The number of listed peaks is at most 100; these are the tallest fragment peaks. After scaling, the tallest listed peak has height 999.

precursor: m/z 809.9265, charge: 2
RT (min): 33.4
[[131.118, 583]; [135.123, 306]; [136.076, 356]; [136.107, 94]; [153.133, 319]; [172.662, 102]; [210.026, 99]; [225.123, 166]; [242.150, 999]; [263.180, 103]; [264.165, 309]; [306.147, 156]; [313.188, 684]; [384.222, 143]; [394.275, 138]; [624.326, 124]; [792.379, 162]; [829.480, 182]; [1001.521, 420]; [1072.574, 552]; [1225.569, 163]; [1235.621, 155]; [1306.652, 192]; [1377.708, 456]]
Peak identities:
m/z 153.133: y1 +K[Label:13C(6)]
m/z 394.275: y3 +IQ
m/z 624.326: y5 +DD
m/z 829.480: y7 +K[Label:13C(6)]A
m/z 1001.521: y9 +GD
m/z 1072.574: y10 +A
m/z 1235.621: y11 +Y
m/z 1306.652: y12 +A
m/z 1377.708: y13 +A
m/z 242.150: b2 +LQ
m/z 313.188: b3 +A
m/z 384.222: b4 +A
m/z 1225.569: b12
m/z 135.123: y1-H2O
m/z 136.107: y1-NH3
m/z 263.180: y2-H2O
m/z 264.165: y2-NH3
m/z 225.123: b2-NH3
m/z 136.076: immonium Y
Peptide call: LQAAYAGDK[Label:13C(6)]ADDIQK[Label:13C(6)] (confidence 99%)
Monoisotopic mass: 1617.8401 Da | Explained intensity: 84% | Cleavages seen: 9 of 14 | Source protein: Spectrin beta chain, non-erythrocytic 1 (Sptbn1, Q62261) | Order not fixed by the main ion series: L1-Q2, G7-D8, K9-A10, I13-Q14

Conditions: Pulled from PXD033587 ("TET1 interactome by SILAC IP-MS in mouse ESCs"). Sampled organism(s): Mus musculus. Cleaved with trypsin. MS/MS on LTQ Orbitrap Velos, fragmentation by HCD.